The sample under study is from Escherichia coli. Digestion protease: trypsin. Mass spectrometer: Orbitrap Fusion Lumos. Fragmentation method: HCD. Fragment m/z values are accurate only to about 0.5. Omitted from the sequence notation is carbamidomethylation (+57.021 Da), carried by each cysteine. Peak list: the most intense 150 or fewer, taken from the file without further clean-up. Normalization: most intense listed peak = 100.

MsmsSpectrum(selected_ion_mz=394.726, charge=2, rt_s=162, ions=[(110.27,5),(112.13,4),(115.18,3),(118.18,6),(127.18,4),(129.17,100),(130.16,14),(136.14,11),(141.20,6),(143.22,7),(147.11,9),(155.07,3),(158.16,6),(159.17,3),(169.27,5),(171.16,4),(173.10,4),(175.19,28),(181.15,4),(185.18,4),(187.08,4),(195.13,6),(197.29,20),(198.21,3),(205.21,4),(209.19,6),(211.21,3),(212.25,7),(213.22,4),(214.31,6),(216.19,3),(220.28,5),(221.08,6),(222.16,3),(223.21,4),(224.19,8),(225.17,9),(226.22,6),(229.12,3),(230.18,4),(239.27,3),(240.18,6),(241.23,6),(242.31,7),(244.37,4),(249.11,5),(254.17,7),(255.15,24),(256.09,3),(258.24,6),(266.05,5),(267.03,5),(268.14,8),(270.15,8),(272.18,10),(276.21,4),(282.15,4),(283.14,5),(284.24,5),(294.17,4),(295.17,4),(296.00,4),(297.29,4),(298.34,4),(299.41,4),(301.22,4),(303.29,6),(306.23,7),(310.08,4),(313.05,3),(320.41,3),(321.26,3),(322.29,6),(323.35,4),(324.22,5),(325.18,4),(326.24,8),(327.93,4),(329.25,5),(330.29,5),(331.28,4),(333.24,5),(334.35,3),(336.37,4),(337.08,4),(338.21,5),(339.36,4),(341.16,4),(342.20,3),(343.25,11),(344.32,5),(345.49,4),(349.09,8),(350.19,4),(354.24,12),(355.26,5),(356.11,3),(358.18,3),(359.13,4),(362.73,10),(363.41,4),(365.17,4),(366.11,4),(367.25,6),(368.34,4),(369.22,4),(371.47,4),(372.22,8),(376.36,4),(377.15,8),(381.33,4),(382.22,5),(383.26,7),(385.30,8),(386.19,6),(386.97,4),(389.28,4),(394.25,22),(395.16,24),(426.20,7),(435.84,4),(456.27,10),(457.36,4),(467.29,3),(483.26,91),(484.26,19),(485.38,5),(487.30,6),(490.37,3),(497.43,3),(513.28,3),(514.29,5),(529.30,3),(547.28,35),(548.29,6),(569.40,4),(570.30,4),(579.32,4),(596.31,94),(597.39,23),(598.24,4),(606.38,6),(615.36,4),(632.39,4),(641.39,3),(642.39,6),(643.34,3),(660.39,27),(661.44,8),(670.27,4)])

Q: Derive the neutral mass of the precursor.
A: The value is 787.437 Da, the product of (m/z − 1.00728) and 2.

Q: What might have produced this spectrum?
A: KLGM[Oxidation]APR
Estimated probability: 99%

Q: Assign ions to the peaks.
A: 175.19 y1, 272.18 y2, 343.25 y3, 547.28 y5, 660.39 y6, 255.15 y2-NH3, 225.17 b2-NH3, 596.31 b6-H2O, 548.29 y5 13C, 597.39 b6-H2O 13C, 661.44 y6 13C

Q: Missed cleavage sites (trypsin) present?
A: 1 missed, following K1.

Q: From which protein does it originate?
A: Arginine--tRNA ligase (argS, Q8XCH2), residues 50 to 56.

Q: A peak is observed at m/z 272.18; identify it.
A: The peak at m/z 272.18 comes from y2, that is, the last 2 residues (PR), charge 1+.

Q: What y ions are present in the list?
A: y1, y2, y3, y5 and y6.